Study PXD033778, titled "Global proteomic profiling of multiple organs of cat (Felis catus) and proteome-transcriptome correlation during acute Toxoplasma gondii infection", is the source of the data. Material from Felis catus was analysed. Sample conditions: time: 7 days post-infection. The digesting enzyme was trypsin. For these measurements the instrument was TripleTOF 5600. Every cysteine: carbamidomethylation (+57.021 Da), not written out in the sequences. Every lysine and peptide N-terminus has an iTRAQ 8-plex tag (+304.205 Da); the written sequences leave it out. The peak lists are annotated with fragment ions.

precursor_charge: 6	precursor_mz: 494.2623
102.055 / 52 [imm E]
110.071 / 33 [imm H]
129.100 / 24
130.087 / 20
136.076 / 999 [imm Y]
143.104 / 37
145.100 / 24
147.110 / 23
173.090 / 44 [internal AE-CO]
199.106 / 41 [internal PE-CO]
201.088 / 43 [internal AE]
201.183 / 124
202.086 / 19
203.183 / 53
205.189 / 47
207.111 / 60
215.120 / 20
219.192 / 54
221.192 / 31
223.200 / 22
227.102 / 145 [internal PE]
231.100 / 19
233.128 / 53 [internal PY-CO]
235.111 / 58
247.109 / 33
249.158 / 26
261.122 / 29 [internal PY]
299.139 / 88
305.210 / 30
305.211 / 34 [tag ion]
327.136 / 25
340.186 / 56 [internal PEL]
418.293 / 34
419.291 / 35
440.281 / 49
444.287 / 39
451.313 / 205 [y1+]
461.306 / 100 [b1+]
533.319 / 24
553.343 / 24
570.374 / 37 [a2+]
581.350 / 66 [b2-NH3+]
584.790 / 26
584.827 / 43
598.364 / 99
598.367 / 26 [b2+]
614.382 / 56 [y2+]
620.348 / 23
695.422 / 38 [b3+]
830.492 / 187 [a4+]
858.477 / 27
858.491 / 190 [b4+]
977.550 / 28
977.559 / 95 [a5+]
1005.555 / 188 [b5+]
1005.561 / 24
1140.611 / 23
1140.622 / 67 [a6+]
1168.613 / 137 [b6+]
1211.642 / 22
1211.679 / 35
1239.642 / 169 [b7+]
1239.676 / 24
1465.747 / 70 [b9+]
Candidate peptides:
1) RHPYFYAPELLYYAEEYK (confidence 0.99)
PTMs: only the fixed ones | Molecular formula: C129[13C]14H202N30[15N]2O36 | Calculated monoisotopic mass: 2959.5370 Da | Precursor mass error: -2.3 ppm | Share of listed intensity explained: 69% | Backbone bonds with an ion: 10 of 17 | Source protein: Albumin (ALB, P49064) | Organism: Felis catus